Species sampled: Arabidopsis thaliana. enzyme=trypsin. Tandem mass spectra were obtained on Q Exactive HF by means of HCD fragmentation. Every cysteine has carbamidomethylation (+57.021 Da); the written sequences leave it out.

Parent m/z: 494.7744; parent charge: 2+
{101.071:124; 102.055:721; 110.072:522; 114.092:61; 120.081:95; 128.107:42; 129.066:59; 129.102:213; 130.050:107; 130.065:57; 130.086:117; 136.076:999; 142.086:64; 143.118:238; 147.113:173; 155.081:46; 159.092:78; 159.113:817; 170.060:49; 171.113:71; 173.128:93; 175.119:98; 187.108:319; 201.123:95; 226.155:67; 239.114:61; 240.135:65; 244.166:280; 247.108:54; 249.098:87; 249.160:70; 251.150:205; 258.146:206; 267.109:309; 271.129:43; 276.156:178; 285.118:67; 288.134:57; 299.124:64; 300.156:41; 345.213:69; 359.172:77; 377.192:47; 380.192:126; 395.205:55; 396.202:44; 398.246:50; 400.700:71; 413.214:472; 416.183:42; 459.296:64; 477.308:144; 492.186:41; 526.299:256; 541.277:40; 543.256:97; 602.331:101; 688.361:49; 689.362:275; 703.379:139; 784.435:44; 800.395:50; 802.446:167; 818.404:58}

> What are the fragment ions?
147.113 -> y1 +K; 244.166 -> y2 +P; 345.213 -> y3 +T; 602.331 -> y5 +WA; 703.379 -> y6 +T; 802.446 -> y7 +V; 187.108 -> b2 +SV; 129.102 -> y1-H2O; 130.086 -> y1-NH3; 226.155 -> y2-H2O; 784.435 -> y7-H2O; 159.113 -> a2; 359.172 -> int. TWA; 159.092 -> imm(W)

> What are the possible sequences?
SVVTWATPK [confident]

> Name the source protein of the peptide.
Receptor-like cytoplasmic kinase 1 (CARK1, Q9LUT0), residues 286 to 294.

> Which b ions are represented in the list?
b2.

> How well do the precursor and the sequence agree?
With a calculated m/z of 494.7767, the error comes to -4.7 ppm.

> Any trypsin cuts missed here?
Missed cleavages: none.